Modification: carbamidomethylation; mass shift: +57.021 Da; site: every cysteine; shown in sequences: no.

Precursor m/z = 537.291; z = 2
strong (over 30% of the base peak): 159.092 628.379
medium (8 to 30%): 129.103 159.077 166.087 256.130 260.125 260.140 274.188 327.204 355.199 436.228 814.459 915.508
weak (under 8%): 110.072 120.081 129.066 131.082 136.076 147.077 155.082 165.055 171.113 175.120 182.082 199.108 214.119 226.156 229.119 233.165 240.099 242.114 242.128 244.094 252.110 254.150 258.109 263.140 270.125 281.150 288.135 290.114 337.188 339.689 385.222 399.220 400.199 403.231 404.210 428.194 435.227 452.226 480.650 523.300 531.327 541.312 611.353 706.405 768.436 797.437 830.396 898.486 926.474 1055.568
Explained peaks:
131.08 a2+
159.08 b2+
159.09 immonium W
175.12 y1+
226.16 internal-PK
229.12 internal-EV
242.11 b3-H2O+
260.13 b3+
260.14 internal-TW-CO
270.13 internal-TW-H2O
274.19 y2+
288.14 internal-TW
337.19 internal-PKE-H2O
355.20 internal-PKE
385.22 y3-H2O+
399.22 y6-NH3++
403.23 y3+
428.19 b4-H2O+
531.33 y4+
611.35 y5-NH3+
628.38 y5+
797.44 y6-NH3+
814.46 y6+
898.49 y7-NH3+
915.51 y7+
Candidates, best first: {"SATWPKEVR": 0.99}
Bond coverage: 7 of 8
Species: Caenorhabditis elegans
Neutral mass: 1072.567 Da
Order taken from the database: S1-A2

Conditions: The sample under study is from Caenorhabditis elegans. Experimental condition: strain: syp-4::ha(ie29); gfp::cosa-1(meIs8); genotype: HA-tagged SYP-4, GFP-tagged COSA-1; material: meiotic nuclei from germline; time: young adult (48 hours after L1); medium: peptone-enriched nematode growth medium with E. coli OP50; treatment: bait: anti-HA antibody (SYP-4::HA); extract: anti-HA immunoprecipitation, in-gel digestion. Proteolysis was carried out with chymotrypsin.